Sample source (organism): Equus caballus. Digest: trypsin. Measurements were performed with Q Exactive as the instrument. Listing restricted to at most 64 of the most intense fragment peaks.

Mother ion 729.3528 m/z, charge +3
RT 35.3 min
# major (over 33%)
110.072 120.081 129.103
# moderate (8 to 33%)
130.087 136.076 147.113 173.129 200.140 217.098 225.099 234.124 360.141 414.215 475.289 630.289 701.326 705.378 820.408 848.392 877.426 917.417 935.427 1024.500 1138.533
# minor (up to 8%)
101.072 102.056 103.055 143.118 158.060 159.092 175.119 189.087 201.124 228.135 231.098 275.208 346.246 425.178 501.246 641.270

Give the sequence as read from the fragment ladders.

A precursor at m/z 729.3528 with charge 3+ means a neutral mass of 2185.037 Da.

y fragments, read from the C-terminus, starting with one water and one proton (19.018):
y1 147.113: +128.095 = K
y2 275.208: +128.095 = K
y3 346.246: +71.038 = A
y4 475.289: +129.043 = E
y6 705.378: +230.089 = a gap consistent with E + T, or M + V
y7 820.408: +115.030 = D
y8 877.426: +57.018 = G
y9 1024.500: +147.074 = F
y10 1138.533: +114.033 = N
From: last y ion; to: whole peptide (MH+); difference: 1047.51 = unidentified residues

b ions: N-terminus first, starting mass one proton (1.007):
b 414.215: +413.208 = unidentified residues
b 501.246: +87.031 = S
b 630.289: +129.043 = E
b 701.326: +71.037 = A
b 848.392: +147.066 = F
b 935.427: +87.035 = S

Given the precursor mass, the b ion at 935.427 and the y ion at 1138.533 break bonds that are 113.09 apart: L/I

What the steps support is (413.208 Da)SEAFSLNFGD(230.089 Da)EAKK; they leave the rest open. L stands for leucine or isoleucine, which have the same mass.

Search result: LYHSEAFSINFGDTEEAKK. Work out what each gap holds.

Gap 413.208 -> LYH (413.206)
Gap 230.089 -> TE (230.090)
Total: 2185.033 Da calculated, 2185.037 Da from the precursor.

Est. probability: 99%
Annotated peaks: 102.06 immonium E; 110.07 immonium H; 120.08 immonium F; 129.10 y(1)-H2O; 130.09 y(1)-NH3; 136.08 immonium Y; 147.11 y(1); 173.13 int(SI-CO); 200.14 int(AK); 201.12 int(SI); 225.10 int(HS); 228.14 int(IN); 231.10 int(TE); 275.21 y(2); 346.25 y(3); 360.14 int(TEE); 414.22 b(3); 425.18 int(HSEA); 475.29 y(4); 501.25 b(4); 630.29 b(5); 701.33 b(6); 705.38 y(6); 820.41 y(7); 848.39 b(7); 877.43 y(8); 917.42 b(8)-H2O; 935.43 b(8); 1024.50 y(9); 1138.53 y(10)